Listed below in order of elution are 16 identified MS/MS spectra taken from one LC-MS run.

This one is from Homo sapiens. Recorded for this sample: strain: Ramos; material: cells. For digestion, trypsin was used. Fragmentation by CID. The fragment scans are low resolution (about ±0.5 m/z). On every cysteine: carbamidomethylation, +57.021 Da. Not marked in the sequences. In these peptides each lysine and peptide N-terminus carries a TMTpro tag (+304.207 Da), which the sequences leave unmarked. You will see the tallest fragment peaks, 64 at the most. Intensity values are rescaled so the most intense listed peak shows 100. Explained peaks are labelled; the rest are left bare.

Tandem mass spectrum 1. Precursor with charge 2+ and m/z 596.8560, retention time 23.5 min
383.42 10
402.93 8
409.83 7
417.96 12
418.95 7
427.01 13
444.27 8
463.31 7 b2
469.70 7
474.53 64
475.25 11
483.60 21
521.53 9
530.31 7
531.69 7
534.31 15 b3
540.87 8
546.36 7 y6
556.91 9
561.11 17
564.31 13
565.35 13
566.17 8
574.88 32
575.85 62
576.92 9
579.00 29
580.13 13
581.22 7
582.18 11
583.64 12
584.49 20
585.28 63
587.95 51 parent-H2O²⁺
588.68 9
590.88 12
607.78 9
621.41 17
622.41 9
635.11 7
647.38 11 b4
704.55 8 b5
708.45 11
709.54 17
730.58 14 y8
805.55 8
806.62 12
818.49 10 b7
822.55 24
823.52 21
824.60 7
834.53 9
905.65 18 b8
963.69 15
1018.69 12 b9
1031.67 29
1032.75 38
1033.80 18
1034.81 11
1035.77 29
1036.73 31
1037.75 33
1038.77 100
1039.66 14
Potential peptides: {"GTALGGGSIR": "90%"}
Modified residues: only the fixed ones
Share of listed intensity explained: 13%
Backbone bonds with an ion: 7 of 9
Source protein: WAS/WASL-interacting protein family member 1 (WIPF1, O43516)
Species: Homo sapiens

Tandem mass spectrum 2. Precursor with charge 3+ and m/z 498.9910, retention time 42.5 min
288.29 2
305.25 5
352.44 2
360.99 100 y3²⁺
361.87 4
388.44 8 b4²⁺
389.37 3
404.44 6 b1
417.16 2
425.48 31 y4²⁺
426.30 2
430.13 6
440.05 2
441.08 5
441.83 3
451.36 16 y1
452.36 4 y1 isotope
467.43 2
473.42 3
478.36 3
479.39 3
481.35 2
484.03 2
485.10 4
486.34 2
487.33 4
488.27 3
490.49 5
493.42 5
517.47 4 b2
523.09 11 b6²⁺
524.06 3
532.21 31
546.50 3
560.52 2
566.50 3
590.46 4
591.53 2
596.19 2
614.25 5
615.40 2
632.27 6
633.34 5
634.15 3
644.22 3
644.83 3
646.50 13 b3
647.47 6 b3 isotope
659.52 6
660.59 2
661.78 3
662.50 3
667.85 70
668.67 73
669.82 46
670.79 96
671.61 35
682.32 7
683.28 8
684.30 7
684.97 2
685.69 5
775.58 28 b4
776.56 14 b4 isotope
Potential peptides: {"VIEELRK": "85%", "VLEELRK": "5%"}
Modified residues: only the fixed ones
Share of listed intensity explained: 32%
Backbone bonds with an ion: 5 of 6

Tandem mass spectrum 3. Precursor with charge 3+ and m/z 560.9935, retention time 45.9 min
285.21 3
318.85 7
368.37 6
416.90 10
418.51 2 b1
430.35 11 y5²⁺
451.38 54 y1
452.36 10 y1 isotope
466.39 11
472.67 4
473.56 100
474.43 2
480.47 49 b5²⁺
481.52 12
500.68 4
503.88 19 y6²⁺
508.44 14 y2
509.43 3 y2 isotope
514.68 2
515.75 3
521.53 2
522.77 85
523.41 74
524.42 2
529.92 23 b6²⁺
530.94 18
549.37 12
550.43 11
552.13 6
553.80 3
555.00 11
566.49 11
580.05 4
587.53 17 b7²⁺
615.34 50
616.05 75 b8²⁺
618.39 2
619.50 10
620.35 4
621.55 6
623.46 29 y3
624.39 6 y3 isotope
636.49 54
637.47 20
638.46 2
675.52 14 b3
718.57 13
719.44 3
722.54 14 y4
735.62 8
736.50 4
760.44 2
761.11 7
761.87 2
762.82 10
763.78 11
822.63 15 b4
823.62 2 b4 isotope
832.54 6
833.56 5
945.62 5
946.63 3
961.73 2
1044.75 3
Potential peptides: {"IQEFHVDGK": "99%"}
Modified residues: only the fixed ones
Share of listed intensity explained: 36%
Backbone bonds with an ion: 7 of 8
Source protein: Probable helicase senataxin (SETX, Q7Z333)
Species: Homo sapiens

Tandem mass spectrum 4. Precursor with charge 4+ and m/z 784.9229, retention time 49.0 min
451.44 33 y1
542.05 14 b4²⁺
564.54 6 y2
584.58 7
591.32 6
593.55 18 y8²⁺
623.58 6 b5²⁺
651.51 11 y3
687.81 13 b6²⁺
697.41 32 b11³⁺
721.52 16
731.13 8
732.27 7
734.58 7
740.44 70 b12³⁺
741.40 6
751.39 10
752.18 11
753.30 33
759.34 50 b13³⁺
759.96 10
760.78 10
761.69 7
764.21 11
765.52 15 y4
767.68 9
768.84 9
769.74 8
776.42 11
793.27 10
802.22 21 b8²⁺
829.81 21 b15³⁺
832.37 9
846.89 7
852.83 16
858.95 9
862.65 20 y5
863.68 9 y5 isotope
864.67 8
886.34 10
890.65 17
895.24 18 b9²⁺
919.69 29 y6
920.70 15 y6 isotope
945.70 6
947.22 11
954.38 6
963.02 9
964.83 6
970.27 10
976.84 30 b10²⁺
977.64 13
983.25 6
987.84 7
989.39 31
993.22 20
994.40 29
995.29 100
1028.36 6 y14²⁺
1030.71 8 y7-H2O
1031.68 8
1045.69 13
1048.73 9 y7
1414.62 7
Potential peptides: {"SKEEYQQTWYHEGPNSLK": "99%"}
Modified residues: only the fixed ones
Share of listed intensity explained: 45%
Backbone bonds with an ion: 13 of 17
Source protein: U4/U6 small nuclear ribonucleoprotein Prp4 (PRPF4, O43172)
Species: Homo sapiens

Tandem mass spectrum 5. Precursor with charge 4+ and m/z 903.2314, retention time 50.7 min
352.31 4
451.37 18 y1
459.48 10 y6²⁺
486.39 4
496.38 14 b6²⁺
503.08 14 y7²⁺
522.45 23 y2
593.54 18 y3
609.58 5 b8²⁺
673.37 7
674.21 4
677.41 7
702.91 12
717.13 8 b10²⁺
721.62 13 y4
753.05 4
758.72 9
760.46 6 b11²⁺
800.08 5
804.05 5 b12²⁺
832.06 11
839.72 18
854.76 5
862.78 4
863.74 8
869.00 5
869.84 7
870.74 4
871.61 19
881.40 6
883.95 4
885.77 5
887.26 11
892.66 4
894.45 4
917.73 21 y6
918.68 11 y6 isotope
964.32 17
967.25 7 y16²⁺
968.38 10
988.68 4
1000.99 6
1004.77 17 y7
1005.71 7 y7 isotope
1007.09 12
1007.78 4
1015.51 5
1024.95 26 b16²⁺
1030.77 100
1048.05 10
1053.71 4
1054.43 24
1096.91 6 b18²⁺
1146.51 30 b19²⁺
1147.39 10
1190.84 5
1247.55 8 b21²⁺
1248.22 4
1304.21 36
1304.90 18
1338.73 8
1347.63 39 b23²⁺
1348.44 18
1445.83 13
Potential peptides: {"ARPSQFPEQSSSAQQNGSVSDISPVQAAK": "99%"}
Modified residues: only the fixed ones
Share of listed intensity explained: 39%
Backbone bonds with an ion: 16 of 28
Source protein: Kinesin-like protein KIF2A (KIF2A, O00139)
Species: Homo sapiens

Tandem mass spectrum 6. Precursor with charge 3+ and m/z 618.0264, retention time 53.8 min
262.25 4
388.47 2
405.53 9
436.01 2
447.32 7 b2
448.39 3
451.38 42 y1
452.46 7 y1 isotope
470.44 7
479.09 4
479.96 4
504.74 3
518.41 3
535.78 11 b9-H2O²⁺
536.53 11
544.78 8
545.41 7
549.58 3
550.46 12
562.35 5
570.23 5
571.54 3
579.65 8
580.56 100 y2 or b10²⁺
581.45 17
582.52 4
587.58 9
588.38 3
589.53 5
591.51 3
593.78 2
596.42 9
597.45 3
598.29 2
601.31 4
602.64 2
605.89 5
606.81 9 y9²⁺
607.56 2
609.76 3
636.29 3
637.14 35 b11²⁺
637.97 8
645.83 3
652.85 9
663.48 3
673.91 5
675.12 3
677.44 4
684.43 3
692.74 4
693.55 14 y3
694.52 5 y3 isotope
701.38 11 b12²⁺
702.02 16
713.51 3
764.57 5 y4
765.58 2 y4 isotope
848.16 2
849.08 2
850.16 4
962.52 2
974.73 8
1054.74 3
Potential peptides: {"AAPPTAGSMAIEK": "99%"}
Modified residues: only the fixed ones
Share of listed intensity explained: 49%
Backbone bonds with an ion: 6 of 12
Source protein: Small subunit processome component 20 homolog (UTP20, O75691)
Species: Homo sapiens

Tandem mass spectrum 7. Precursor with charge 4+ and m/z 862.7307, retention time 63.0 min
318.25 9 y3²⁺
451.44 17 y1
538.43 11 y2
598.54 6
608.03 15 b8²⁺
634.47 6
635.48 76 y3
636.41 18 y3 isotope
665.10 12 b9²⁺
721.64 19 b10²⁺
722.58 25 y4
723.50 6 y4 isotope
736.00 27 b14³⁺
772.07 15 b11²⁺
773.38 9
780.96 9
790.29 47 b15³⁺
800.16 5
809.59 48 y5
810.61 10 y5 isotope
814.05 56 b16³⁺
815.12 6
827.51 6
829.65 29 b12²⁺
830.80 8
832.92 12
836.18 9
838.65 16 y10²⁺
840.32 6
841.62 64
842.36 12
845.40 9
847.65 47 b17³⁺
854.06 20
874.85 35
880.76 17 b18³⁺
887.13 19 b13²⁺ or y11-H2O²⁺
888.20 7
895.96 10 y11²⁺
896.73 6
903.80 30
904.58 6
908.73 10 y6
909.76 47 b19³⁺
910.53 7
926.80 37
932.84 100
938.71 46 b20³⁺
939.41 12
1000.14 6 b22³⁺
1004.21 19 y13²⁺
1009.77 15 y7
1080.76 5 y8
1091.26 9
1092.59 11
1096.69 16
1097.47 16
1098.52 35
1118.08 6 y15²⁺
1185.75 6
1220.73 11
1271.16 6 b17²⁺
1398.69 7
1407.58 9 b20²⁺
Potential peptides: {"RPEPSTLENITDDKYATVSSPSK": "99%"}
Modified residues: only the fixed ones
Share of listed intensity explained: 57%
Backbone bonds with an ion: 15 of 22
Source protein: OTU domain-containing protein 4 (OTUD4, Q01804)
Species: Homo sapiens

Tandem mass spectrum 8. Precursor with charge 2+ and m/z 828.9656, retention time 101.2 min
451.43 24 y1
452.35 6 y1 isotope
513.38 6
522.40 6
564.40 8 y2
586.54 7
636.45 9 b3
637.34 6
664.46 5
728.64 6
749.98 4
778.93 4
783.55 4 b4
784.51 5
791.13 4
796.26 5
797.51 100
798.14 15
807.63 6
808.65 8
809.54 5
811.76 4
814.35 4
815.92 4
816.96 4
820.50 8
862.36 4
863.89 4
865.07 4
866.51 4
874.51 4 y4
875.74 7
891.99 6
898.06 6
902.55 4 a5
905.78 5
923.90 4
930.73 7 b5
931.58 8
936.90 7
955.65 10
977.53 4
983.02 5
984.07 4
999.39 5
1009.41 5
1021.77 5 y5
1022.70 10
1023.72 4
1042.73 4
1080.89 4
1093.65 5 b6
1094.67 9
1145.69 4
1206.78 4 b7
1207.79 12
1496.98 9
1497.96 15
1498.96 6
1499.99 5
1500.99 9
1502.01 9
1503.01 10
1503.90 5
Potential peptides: {"SEDFFYIK": "90%"}
Modified residues: only the fixed ones
Share of listed intensity explained: 16%
Backbone bonds with an ion: 5 of 7
Source protein: Leucine zipper putative tumor suppressor 1 (LZTS1, Q9Y250)
Species: Homo sapiens

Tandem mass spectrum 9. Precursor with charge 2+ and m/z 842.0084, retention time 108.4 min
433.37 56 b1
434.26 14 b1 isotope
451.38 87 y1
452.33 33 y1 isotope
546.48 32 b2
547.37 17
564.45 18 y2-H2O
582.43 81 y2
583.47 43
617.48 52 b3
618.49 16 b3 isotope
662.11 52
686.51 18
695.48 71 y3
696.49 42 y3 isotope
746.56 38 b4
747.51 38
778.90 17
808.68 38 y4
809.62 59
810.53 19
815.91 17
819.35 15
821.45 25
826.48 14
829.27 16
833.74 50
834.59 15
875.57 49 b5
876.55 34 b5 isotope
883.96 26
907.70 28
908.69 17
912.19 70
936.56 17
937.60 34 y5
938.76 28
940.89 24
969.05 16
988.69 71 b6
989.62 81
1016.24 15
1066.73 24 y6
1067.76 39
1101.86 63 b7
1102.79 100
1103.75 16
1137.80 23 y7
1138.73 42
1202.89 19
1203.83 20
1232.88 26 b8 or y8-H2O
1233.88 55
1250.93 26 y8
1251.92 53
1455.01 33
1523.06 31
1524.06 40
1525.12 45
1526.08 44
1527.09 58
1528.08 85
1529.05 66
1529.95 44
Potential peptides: {"QLAEEILMK": "99%"}
Modified residues: only the fixed ones
Share of listed intensity explained: 38%
Backbone bonds with an ion: 8 of 8

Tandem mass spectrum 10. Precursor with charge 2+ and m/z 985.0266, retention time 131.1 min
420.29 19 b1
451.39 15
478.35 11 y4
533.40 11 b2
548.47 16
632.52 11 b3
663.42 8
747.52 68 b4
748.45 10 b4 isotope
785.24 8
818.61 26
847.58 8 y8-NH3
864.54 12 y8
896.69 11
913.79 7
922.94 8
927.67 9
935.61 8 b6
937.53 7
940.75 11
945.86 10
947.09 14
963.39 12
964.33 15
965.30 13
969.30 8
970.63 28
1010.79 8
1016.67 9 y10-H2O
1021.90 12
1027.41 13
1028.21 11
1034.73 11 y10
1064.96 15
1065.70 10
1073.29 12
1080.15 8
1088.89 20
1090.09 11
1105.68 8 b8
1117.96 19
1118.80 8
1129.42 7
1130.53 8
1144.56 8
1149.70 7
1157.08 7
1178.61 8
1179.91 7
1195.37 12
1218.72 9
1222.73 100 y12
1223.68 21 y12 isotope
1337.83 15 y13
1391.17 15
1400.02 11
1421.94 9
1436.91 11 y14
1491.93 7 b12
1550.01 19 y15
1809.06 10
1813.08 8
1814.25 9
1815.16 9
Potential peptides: {"DIVDGMGITGVEGVFR": "90%"}
Modified residues: only the fixed ones
Share of listed intensity explained: 41%
Backbone bonds with an ion: 7 of 15
Source protein: Serine-protein kinase ATM (ATM, Q13315)
Species: Homo sapiens

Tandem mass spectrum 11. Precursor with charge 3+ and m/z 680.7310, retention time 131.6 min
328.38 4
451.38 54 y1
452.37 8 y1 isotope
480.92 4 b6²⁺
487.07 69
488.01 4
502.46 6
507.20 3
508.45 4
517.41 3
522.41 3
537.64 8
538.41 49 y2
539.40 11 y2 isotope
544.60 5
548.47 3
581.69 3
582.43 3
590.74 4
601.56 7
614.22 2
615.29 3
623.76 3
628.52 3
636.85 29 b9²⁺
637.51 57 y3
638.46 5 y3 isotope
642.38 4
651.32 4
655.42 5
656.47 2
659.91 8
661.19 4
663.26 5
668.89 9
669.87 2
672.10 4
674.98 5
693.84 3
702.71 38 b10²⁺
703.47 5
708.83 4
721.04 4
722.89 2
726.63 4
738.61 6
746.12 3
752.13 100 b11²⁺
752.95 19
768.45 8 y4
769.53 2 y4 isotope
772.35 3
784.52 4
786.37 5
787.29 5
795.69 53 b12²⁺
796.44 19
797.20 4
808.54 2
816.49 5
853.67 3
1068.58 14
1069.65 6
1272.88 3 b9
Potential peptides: {"GIVEQEIQAMVSK": "90%"}
Modified residues: only the fixed ones
Share of listed intensity explained: 57%
Backbone bonds with an ion: 5 of 12
Source protein: Huntingtin (HTT, P42858)
Species: Homo sapiens

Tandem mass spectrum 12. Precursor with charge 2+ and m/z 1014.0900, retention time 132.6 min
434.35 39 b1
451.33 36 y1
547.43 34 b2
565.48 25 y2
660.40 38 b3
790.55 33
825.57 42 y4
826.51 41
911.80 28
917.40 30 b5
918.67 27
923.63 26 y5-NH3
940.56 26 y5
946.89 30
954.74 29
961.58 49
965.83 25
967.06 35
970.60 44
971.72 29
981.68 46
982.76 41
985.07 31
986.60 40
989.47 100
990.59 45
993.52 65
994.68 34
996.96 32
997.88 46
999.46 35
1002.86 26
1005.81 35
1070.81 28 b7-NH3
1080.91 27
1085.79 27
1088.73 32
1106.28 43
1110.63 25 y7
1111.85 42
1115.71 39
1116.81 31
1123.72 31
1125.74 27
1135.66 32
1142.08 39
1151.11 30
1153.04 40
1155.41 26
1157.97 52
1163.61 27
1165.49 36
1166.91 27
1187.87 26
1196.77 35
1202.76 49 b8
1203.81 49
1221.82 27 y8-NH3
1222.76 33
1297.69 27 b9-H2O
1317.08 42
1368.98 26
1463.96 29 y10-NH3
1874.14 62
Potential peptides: {"EIIEQGIDLFNK": "99%"}
Modified residues: only the fixed ones
Share of listed intensity explained: 21%
Backbone bonds with an ion: 8 of 11
Source protein: Brefeldin A-inhibited guanine nucleotide-exchange protein 1 (ARFGEF1, Q9Y6D6)
Species: Homo sapiens

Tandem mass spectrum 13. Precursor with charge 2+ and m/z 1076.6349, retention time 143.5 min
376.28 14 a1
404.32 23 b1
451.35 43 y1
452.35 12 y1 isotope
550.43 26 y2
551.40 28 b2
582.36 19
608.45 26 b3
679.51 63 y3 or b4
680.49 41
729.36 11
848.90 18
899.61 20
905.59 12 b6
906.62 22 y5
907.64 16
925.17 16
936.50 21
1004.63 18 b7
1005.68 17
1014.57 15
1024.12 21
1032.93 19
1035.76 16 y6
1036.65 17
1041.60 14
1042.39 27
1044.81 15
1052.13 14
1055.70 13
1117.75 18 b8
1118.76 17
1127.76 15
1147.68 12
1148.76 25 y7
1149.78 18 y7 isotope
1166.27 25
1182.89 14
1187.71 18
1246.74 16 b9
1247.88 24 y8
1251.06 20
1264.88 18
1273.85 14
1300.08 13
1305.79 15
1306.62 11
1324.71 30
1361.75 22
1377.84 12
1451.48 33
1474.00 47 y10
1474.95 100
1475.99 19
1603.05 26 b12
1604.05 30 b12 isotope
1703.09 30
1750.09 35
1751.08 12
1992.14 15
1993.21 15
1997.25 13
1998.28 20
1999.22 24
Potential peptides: {"VFGAPEVLENLEVK": "99%"}
Modified residues: only the fixed ones
Share of listed intensity explained: 36%
Backbone bonds with an ion: 10 of 13
Source protein: Nuclear pore membrane glycoprotein 210 (NUP210, Q8TEM1)
Species: Homo sapiens

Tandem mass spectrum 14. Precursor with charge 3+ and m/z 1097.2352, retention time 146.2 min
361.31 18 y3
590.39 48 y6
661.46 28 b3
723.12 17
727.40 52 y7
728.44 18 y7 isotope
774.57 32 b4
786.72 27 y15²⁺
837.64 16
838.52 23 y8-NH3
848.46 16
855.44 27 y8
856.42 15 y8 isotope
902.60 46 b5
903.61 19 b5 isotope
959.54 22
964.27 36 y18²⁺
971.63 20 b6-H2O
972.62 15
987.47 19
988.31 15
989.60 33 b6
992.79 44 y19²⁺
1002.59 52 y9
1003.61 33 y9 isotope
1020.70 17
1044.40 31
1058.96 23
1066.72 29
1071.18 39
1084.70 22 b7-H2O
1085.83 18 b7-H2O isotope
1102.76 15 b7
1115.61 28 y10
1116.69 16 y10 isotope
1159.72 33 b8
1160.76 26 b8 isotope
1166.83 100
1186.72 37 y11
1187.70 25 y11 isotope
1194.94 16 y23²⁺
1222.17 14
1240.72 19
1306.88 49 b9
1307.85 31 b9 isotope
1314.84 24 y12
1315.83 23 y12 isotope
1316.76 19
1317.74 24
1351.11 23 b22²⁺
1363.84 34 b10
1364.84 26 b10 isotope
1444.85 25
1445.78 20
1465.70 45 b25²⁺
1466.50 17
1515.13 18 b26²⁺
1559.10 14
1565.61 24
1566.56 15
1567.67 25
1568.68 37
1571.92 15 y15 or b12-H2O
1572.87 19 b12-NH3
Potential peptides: {"VQELQSLGFGPEEGSLQALFQHGGDVSR": "99%"}
Modified residues: only the fixed ones
Share of listed intensity explained: 65%
Backbone bonds with an ion: 18 of 27
Source protein: E3 ubiquitin-protein ligase RNF31 (RNF31, Q96EP0)
Species: Homo sapiens

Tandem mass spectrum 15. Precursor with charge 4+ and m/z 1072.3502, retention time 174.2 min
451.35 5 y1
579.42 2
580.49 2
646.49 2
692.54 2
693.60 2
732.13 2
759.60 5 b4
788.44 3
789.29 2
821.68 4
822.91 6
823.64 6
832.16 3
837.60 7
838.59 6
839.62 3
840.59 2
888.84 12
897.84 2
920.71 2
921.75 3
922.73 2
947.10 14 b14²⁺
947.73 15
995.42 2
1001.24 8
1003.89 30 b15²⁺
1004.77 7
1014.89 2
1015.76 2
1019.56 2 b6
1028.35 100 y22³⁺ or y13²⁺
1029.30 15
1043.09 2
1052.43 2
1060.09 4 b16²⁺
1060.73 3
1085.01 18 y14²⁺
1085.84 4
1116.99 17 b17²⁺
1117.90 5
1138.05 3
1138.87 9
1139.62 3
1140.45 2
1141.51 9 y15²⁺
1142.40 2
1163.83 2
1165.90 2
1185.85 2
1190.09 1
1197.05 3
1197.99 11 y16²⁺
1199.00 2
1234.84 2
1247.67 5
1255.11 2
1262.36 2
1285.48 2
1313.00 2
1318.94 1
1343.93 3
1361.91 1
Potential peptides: {"VLELPYQGEELSMVILLPDDIEDESTGLKK": "90%"}
Modified residues: only the fixed ones
Share of listed intensity explained: 53%
Backbone bonds with an ion: 7 of 29
Source protein: Leukocyte elastase inhibitor (SERPINB1, P30740)
Species: Homo sapiens

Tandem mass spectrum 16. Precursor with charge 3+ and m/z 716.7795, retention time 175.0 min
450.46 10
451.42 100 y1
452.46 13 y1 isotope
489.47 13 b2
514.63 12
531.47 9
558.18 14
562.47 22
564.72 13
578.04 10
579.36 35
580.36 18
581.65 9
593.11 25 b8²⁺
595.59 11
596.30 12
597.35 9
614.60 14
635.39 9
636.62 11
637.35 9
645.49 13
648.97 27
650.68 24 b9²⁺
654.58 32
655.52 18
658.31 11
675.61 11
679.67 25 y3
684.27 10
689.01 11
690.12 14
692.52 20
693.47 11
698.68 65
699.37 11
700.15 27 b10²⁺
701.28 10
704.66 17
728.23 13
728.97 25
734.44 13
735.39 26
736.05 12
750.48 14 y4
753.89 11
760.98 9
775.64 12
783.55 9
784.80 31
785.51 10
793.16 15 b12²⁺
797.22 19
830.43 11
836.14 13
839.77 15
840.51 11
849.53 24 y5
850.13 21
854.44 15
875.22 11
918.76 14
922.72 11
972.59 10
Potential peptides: {"ALIQVLELDVADIK": "90%"}
Modified residues: only the fixed ones
Share of listed intensity explained: 25%
Backbone bonds with an ion: 7 of 13
Source protein: TELO2-interacting protein 1 homolog (TTI1, O43156)
Species: Homo sapiens